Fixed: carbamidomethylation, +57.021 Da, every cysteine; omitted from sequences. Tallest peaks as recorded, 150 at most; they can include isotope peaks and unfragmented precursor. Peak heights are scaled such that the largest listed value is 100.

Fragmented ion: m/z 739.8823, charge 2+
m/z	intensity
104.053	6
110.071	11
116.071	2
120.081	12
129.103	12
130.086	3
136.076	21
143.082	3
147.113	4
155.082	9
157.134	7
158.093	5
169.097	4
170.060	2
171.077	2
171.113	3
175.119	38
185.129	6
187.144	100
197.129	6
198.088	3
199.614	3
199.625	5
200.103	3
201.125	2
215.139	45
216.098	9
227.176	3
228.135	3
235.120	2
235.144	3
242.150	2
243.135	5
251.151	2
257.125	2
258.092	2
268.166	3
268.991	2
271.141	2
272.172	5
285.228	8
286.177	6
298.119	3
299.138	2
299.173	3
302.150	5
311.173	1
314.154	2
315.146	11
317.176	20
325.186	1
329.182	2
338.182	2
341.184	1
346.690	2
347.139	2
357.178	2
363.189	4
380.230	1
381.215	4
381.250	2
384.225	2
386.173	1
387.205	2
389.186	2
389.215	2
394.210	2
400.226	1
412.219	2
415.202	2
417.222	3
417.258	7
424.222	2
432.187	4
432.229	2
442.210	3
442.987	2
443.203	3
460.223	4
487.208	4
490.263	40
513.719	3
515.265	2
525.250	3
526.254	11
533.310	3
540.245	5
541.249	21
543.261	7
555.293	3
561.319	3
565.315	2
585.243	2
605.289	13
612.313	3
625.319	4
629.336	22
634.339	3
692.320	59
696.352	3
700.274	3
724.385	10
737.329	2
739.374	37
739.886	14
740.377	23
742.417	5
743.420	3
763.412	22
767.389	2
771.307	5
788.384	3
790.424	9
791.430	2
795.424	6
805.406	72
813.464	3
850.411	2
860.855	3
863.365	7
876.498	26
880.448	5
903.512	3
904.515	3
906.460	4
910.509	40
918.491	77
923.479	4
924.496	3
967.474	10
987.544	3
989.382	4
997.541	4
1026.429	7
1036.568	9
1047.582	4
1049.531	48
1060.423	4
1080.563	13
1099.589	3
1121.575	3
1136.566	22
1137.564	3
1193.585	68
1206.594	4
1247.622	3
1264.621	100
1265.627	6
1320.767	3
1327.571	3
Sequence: TLAGSMLLSDTVDR
P(correct): 99%
Precursor error: +3.7 ppm; Share of listed intensity explained: 54%; Cleavages seen: 11 of 13; Residues whose order the peaks leave open: T1-L2, V12-D13
Ion assignments:
m/z 187.144: a2
m/z 1264.621: y12
m/z 918.491: y8
m/z 805.406: y7
m/z 1193.585: y11
m/z 692.320: y6
m/z 1049.531: y9
m/z 215.139: b2
m/z 490.263: y4
m/z 175.119: y1
m/z 1136.566: y10
m/z 605.289: y5
m/z 216.098: internal AGS
m/z 157.134: internal LA-CO
m/z 543.261: b6-H2O
m/z 104.053: imm. M
m/z 185.129: internal LA
m/z 197.129: b2-H2O
m/z 286.177: b3
m/z 1265.627: y12 13C
m/z 158.093: y1-NH3
m/z 198.088: internal AGS-H2O
m/z 268.166: b3-H2O
m/z 227.176: internal LL
m/z 1137.564: y10 13C
m/z 788.384: y7-NH3
m/z 329.182: internal LAGS
m/z 389.215: y3
m/z 347.139: internal AGSM
m/z 242.150: internal LAG
m/z 201.125: internal LS
m/z 412.219: b5-H2O
m/z 389.186: internal GSML
m/z 325.186: b4-H2O
Likely also present: TLLIVTHDPGIASMADSCYR, charge 3, m/z 740.70; its peaks: y2 338.182, y4 585.243, y5 700.274, y6 771.307, y8 989.382, b10 1047.582, y9 1060.423, y12 1327.571

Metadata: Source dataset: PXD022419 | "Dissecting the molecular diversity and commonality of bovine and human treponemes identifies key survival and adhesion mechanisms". Cleaved with trypsin. Acquired on Q Exactive.